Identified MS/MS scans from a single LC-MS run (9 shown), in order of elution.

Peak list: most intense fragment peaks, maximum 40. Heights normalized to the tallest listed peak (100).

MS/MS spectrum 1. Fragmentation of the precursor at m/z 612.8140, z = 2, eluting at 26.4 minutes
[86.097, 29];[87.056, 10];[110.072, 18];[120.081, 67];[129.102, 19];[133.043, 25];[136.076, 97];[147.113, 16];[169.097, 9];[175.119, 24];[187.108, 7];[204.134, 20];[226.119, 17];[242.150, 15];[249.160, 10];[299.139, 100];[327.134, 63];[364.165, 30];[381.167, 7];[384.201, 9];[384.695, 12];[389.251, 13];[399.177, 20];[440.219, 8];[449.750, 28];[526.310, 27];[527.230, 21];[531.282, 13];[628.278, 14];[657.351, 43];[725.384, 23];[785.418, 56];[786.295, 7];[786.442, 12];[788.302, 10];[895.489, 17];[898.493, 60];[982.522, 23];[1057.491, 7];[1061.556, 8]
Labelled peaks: a2 = 299.139, Imm-Y = 136.076, b2 = 327.134, y7 = 898.493, y5 = 657.351, Imm-L/I = 86.097, y7^2 = 449.750, y4 = 526.310, y1 = 175.119, Imm-H = 110.072, int(IQ) = 242.150, y8^2 = 531.282, y3 = 389.251, y6-NH3^2 = 384.695, y6-H2O^2 = 384.201, y8 = 1061.556, b3 = 440.219
Possible sequences:
1. YYIQMHTIR (0.99)

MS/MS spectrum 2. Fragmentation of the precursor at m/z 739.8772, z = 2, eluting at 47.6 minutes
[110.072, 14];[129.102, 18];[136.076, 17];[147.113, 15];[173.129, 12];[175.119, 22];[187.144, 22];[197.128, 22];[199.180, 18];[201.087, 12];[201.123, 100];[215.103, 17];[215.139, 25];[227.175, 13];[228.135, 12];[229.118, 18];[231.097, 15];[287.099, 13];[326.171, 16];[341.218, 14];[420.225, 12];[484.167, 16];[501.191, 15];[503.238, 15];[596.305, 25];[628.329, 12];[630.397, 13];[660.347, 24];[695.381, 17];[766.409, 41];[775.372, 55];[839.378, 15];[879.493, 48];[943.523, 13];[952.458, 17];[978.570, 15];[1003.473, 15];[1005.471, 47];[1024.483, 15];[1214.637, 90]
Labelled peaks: y1-H2O = 129.102, y8 = 952.458, y1 = 147.113, y7 = 839.378, b2 = 201.087
Possible sequences:
1. EAVNLLMNC[+57.0215]VTSK (0.90)

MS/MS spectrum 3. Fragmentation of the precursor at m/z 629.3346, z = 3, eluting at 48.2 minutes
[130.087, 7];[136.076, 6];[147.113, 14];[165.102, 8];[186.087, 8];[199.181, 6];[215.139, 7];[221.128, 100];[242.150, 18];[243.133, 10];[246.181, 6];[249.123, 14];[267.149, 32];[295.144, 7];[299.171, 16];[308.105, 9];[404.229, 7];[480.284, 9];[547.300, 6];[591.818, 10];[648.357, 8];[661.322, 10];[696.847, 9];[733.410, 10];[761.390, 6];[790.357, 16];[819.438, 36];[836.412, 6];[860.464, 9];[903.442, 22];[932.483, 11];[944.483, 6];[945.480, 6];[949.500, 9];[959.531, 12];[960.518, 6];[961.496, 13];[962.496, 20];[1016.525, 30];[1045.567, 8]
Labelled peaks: a2 = 221.128, y15^2 = 819.438, y1 = 147.113, b2 = 249.123, y8 = 932.483, y10^2 = 591.818, y13^2 = 733.410, y4 = 480.284, y11^2 = 648.357, y9 = 1045.567, y1-NH3 = 130.087, y2 = 246.181, Imm-Y = 136.076
Possible sequences:
1. TFGDGIIHISHIDYAVK (0.99)
Another precursor seems to contribute: NAIVVVDGAPFR, charge 2, m/z 629.35; its peaks: b2 = 186.087, b3 = 299.171, y5 = 547.300, y7 = 761.390, y8 = 860.464, y9 = 959.531

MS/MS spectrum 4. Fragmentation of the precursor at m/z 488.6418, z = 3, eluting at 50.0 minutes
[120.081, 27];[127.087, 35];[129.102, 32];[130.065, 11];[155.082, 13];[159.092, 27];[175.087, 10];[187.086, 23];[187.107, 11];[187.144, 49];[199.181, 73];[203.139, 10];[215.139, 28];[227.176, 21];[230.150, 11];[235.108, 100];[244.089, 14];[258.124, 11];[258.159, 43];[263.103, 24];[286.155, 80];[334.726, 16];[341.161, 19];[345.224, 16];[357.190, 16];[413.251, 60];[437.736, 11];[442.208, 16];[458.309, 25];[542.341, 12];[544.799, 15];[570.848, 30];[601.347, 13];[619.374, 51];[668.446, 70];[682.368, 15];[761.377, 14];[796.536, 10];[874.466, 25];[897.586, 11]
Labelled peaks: a2 = 199.181, y6 = 668.446, y11^3 = 413.251, y11^2 = 619.374, y10^2 = 570.848, Imm-W = 159.092, y4 = 458.309, b2 = 227.176, int(PGW) = 341.161, y6^2 = 334.726, int(PGWT) = 442.208, y3 = 345.224, y9^2 = 542.341, y8 = 897.586, y7 = 796.536
Possible sequences:
1. LIPGWTKPIIIGR (0.99)

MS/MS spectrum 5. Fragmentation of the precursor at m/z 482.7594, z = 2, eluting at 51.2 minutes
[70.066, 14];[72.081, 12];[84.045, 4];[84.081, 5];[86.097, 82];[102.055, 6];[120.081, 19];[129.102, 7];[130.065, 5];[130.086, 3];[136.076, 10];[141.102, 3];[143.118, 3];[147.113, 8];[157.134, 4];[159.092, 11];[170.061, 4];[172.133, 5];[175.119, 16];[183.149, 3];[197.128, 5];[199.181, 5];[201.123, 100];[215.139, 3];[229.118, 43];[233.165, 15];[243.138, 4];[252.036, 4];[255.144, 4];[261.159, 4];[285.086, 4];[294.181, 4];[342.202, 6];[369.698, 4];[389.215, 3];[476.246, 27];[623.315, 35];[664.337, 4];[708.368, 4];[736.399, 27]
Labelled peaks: a2 = 201.123, Imm-L/I = 86.097, b2 = 229.118, y5 = 623.315, y6 = 736.399, y4 = 476.246, Imm-F = 120.081, y1 = 175.119, int(LF-CO) = 233.165, Imm-V = 72.081, b3 = 342.202, int(LF) = 261.159, y3 = 389.215
Possible sequences:
1. DILFSVDR (0.99)

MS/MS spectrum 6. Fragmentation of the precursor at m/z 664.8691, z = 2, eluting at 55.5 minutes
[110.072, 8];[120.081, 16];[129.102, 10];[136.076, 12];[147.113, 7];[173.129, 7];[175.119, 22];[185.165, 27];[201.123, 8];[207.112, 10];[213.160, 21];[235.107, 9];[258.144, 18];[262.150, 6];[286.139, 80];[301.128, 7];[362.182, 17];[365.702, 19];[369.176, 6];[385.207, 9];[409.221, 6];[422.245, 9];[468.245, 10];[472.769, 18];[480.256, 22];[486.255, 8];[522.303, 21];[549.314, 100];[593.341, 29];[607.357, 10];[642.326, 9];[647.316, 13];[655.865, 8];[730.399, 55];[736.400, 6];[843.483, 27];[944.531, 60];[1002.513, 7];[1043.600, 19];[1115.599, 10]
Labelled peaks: b3 = 286.139, y8 = 944.531, y6 = 730.399, y5 = 593.341, y7 = 843.483, int(LV-CO) = 185.165, y1 = 175.119, y4 = 480.256, y9^2 = 522.303, int(LV) = 213.160, y9 = 1043.600, y6^2 = 365.702, a3 = 258.144, y8^2 = 472.769, Imm-F = 120.081, y11^2 = 607.357, b5-H2O = 468.245, int(FS-CO) = 207.112, b4 = 385.207, int(FS) = 235.107, y7^2 = 422.245, prec-H2O^2 = 655.865, b5 = 486.255, Imm-H = 110.072, int(VT) = 201.123, int(VT-CO) = 173.129, y3 = 409.221, y2 = 262.150, b7 = 736.400
Possible sequences:
1. DGLVTLHLAFSR (0.99)

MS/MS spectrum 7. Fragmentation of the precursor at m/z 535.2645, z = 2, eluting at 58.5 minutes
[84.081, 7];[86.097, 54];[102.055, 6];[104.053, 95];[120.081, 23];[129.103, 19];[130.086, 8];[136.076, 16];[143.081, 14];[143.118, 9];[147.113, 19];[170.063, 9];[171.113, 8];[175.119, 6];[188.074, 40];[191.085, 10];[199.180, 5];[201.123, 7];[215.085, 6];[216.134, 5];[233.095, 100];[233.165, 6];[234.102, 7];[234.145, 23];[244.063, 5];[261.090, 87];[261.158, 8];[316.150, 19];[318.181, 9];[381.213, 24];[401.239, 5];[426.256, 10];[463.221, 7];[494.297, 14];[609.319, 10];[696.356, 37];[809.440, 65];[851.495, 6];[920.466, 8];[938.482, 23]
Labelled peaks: a2 = 233.095, Imm-M = 104.053, b2 = 261.090, y7 = 809.440, Imm-L/I = 86.097, y6 = 696.356, y3 = 381.213, y2 = 234.145, Imm-F = 120.081, y8 = 938.482, y1 = 147.113, int(LSD) = 316.150, y1-H2O = 129.103, y4 = 494.297, y5 = 609.319, y1-NH3 = 130.086, y8-H2O = 920.466, int(LF) = 261.158, Imm-K-NH3 = 84.081, int(SDLF) = 463.221, int(LS) = 201.123, Imm-E = 102.055, int(LF-CO) = 233.165, y2-H2O = 216.134
Possible sequences:
1. MELSDLFSK (0.99)

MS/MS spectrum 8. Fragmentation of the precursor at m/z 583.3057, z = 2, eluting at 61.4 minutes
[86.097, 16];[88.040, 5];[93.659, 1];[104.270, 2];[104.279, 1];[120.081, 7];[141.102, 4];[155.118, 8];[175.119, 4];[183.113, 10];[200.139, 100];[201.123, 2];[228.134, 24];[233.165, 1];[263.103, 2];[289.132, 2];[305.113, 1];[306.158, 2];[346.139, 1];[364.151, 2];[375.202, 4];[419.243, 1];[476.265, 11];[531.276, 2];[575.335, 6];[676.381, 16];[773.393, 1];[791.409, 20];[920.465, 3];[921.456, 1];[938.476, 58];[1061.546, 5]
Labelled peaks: a2 = 200.139, y8 = 938.476, b2 = 228.134, y7 = 791.409, y6 = 676.381, Imm-L/I = 86.097, y4 = 476.265, int(TV-H2O) = 183.113, Imm-F = 120.081, y5 = 575.335, Imm-D = 88.040, y1 = 175.119, b3 = 375.202, y8-H2O = 920.465, y2 = 306.158, int(TV) = 201.123, int(FDT) = 364.151, y2-NH3 = 289.132, int(FD) = 263.103, y7-H2O = 773.393, y8-NH3 = 921.456, y3 = 419.243, int(FDT-H2O) = 346.139
Possible sequences:
1. NIFDTVGIMR (0.99)

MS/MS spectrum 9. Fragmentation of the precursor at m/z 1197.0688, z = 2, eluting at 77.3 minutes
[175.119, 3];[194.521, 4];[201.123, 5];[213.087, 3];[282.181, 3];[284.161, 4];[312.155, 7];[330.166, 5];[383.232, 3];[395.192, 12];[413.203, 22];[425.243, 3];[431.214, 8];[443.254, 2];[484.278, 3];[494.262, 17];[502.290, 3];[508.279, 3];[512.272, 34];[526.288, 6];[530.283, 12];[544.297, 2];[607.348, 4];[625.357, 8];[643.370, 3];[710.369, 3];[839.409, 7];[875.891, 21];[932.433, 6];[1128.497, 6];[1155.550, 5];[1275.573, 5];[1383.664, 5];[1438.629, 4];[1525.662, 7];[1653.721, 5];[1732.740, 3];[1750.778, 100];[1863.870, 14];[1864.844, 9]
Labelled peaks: y16 = 1750.778, b5-H2O = 512.272, b4-H2O = 413.203, y16^2 = 875.891, y17 = 1863.870, b5 = 530.283, b6-H2O = 625.357, b4 = 431.214, y7 = 839.409, y13 = 1525.662, b3-H2O = 312.155, y17^2 = 932.433, y10 = 1128.497, y15 = 1653.721, b3 = 330.166, int(TV) = 201.123, y11 = 1275.573, y12 = 1438.629, b6 = 643.370, a5 = 502.290, y6 = 710.369, b2-H2O = 213.087, y1 = 175.119
Possible sequences:
1. ETVTVIPGASYFSSDESFGMIR (0.99)

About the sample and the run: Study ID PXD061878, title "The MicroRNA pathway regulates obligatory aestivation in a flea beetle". Sample: Psylliodes chrysocephalus. Recorded for this sample: material: whole body, adult females (pool of 4). Digestion enzyme: trypsin. How were the spectra acquired? On Q Exactive, using HCD.